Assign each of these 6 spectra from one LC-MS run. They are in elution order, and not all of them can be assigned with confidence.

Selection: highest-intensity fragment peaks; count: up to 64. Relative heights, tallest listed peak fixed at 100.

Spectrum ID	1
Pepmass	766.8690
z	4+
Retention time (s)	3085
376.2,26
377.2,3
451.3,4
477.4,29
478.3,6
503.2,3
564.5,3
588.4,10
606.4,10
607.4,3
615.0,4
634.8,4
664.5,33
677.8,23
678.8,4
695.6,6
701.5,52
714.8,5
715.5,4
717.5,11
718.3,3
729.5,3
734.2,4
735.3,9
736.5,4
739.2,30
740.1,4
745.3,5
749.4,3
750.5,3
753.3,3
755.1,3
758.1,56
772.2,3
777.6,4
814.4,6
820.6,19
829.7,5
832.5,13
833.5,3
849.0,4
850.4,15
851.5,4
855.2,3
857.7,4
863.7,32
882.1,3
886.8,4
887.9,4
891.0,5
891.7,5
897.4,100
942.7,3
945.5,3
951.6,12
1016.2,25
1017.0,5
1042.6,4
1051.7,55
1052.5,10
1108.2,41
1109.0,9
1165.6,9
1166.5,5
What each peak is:
- y1, 376.2
- y1 13C, 377.2
- b7^2+, 451.3
- y2, 477.4
- y2 13C, 478.3
- b3, 503.2
- y3-H2O, 588.4
- y3, 606.4
- y3 13C, 607.4
- b11^2+, 664.5
- y4-H2O or a6, 717.5
- y4, 735.3
- b6, 745.3
- b14-H2O^2+, 820.6
- y5-H2O, 832.5
- y5, 850.4
- y5 13C, 851.5
- y6-H2O, 945.5
- b16^2+, 951.6
- b17^2+, 1016.2
- b18^2+, 1051.7
- b19^2+, 1108.2
- b20^2+, 1165.6
Sequence: [+229.1629]-ASN[+0.9840]GNARPETVTNDDEEALDEETK[+229.1629]
Chance of being right: 0.90
Mass error: -1.7 ppm | Matched intensity: 44% | Cleavages seen: 12 of 23

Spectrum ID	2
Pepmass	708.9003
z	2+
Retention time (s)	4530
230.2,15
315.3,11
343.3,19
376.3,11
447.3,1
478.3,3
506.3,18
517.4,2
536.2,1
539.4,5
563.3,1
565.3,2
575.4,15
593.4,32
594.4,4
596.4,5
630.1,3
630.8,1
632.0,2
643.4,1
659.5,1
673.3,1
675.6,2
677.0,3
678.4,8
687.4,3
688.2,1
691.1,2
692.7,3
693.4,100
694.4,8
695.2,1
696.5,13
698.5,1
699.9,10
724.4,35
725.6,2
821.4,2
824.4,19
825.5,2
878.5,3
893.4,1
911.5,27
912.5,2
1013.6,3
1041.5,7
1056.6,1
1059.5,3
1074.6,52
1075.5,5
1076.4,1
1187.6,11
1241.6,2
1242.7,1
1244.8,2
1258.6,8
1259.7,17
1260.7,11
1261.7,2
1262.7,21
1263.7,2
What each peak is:
- a1, 315.3
- b1, 343.3
- y1, 376.3
- a2, 478.3
- b2, 506.3
- y2, 539.4
- a3, 565.3
- b3-H2O, 575.4
- b3, 593.4
- b3 13C, 594.4
- y3, 596.4
- y4, 693.4
- y4 13C, 694.4
- a4, 696.5
- precursor-H2O^2+, 699.9
- b4, 724.4
- b4 13C, 725.6
- b5, 821.4
- y5, 824.4
- y5 13C, 825.5
- b6, 878.5
- y6, 911.5
- y6 13C, 912.5
- a7, 1013.6
- b7, 1041.5
- y7, 1074.6
- y7 13C, 1075.5
Sequence: [+229.1629]-IYSMPGYK[+229.1629]
Chance of being right: 0.99
Mass error: -2.0 ppm | Matched intensity: 75% | Cleavages seen: 7 of 7

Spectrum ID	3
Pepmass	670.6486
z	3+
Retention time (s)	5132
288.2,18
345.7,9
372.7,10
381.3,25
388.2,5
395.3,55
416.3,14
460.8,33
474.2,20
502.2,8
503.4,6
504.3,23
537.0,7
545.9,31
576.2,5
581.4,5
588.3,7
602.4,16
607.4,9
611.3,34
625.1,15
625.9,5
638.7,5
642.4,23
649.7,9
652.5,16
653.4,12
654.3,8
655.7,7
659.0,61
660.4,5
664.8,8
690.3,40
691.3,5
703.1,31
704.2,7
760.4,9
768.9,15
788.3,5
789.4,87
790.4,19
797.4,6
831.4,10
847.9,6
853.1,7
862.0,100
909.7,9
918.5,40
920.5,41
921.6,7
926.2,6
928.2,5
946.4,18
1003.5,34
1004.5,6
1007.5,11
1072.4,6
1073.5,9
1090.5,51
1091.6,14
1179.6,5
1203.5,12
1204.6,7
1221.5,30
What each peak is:
- y2, 288.2
- b4^2+, 345.7
- a2, 388.2
- b5^2+, 395.3
- b2, 416.3
- b6^2+, 460.8
- y3, 474.2
- y8^2+, 502.2
- b7^2+, 504.3
- y9^2+, 545.9
- b3, 576.2
- b9-H2O^2+, 581.4
- y4, 588.3
- y10-H2O^2+, 602.4
- y10^2+, 611.3
- b4, 690.3
- b4 13C, 691.3
- b12^2+, 768.9
- b5, 789.4
- b5 13C, 790.4
- y6, 831.4
- b13^2+, 862.0
- b14^2+, 918.5
- b6, 920.5
- b6 13C, 921.6
- y7, 946.4
- y8, 1003.5
- y8 13C, 1004.5
- b7, 1007.5
- y9-NH3, 1073.5
- y9, 1090.5
- y9 13C, 1091.6
- b9, 1179.6
- y10-H2O, 1203.5
- y10-H2O 13C, 1204.6
- y10, 1221.5
Sequence: [+229.1629]-SVC[+57.0215]NVMSGDQDNWLR
Chance of being right: 0.99
Mass error: -2.9 ppm | Matched intensity: 72% | Cleavages seen: 12 of 14

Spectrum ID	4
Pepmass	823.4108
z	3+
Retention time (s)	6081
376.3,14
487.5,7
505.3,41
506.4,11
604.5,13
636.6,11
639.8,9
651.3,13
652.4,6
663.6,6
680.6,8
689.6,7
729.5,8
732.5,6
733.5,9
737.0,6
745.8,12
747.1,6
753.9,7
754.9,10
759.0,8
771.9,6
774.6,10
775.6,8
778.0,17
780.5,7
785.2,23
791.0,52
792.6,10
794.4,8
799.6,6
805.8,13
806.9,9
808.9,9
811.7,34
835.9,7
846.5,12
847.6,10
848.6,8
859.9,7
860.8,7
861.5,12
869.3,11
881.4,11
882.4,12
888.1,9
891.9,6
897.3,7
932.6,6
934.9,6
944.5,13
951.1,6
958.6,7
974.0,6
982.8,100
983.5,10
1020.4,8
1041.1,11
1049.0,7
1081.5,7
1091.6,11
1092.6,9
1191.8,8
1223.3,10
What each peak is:
- y1, 376.3
- y2, 505.3
- y2 13C, 506.4
- y3, 604.5
- b9^2+, 639.8
- y9^2+, 689.6
- y4, 732.5
- b13-H2O^2+, 859.9
- y5, 861.5
- b13^2+, 869.3
- y14-H2O^2+, 944.5
- b15^2+, 982.8
- b7, 1020.4
- b8, 1091.6
- b8 13C, 1092.6
- y8, 1191.8
Sequence: [+229.1629]-M[+15.9949]VSDINN[+0.9840]AWGC[+57.0215]LEQVEK[+229.1629]
Chance of being right: 0.55
Alternatives: [+229.1629]-M[+15.9949]VSDIN[+0.9840]NAWGC[+57.0215]LEQVEK[+229.1629] (0.40)

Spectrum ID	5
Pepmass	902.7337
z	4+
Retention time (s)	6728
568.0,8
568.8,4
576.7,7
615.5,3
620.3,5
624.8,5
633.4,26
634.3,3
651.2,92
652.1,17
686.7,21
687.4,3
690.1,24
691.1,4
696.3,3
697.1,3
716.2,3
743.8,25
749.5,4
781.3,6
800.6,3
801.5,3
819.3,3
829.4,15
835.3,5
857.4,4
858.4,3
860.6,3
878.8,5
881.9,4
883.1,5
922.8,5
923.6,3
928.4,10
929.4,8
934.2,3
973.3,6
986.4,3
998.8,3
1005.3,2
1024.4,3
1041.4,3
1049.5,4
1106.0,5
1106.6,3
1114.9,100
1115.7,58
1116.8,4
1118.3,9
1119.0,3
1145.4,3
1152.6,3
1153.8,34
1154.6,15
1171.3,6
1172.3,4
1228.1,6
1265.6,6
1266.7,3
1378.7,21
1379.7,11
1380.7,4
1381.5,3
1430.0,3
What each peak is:
- b4, 620.3
- b10^2+, 633.4
- y10^2+, 651.2
- y11^2+, 686.7
- b11^2+, 690.1
- y19^3+, 743.8
- y7, 749.5
- b6, 835.3
- y8, 1106.6
- y19^2+, 1114.9
- b19^2+, 1118.3
- b9, 1152.6
- b20^2+, 1153.8
- y20^2+, 1171.3
- b10, 1265.6
- b10 13C, 1266.7
- b11, 1378.7
- b11 13C, 1379.7
Sequence: [+229.1629]-TTGMSQSTELLPDATDEEVAPPK[+229.1629]PPLPGIR isolated at M+2
Chance of being right: 0.99
Matched intensity: 59% | Cleavages seen: 9 of 29

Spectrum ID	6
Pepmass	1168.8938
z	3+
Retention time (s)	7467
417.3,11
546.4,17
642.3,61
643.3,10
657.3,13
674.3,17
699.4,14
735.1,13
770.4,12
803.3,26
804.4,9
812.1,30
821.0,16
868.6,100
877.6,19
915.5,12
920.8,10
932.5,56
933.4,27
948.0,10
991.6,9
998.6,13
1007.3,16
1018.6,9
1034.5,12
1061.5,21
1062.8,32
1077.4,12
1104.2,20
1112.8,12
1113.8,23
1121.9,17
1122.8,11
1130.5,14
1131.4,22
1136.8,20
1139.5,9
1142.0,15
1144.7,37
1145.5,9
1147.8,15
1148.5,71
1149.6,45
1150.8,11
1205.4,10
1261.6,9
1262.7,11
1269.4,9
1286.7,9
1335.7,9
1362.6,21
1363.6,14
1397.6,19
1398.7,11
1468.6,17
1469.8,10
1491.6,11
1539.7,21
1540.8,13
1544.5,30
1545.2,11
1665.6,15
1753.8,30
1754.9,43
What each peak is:
- y3, 417.3
- y4, 546.4
- b4, 642.3
- b4 13C, 643.3
- y5-NH3, 657.3
- y5, 674.3
- b11^2+, 699.4
- y6, 803.3
- y6 13C, 804.4
- b15-H2O^2+ or b6, 868.6
- b15^2+, 877.6
- b16^2+, 920.8
- y7 or y16^2+, 932.5
- b18^2+, 1007.3
- y18^2+, 1018.6
- y8, 1061.5
- b19-H2O^2+, 1062.8
- b20^2+, 1121.9
- y9-H2O, 1130.5
- y9, 1148.5
- y9 13C, 1149.6
- y10, 1261.6
- b23^2+, 1286.7
- y11, 1362.6
- y11 13C, 1363.6
- b11, 1397.6
- b11 13C, 1398.7
- b12, 1468.6
- b12 13C, 1469.8
- y12, 1491.6
- b13, 1539.7
- b13 13C, 1540.8
- b27^2+, 1544.5
- b15, 1753.8
Sequence: [+229.1629]-TDPVPEEGEDVAATISATETLSEEEQEELR isolated at M+1
Chance of being right: 0.99
Matched intensity: 63% | Cleavages seen: 16 of 29

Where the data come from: Taxon: Homo sapiens. Experimental condition: fraction: 2. The proteins had been digested by trypsin. Spectra were recorded on Orbitrap Fusion Lumos using CID fragmentation. Fragment masses are of low resolution, good to about 0.5 m/z.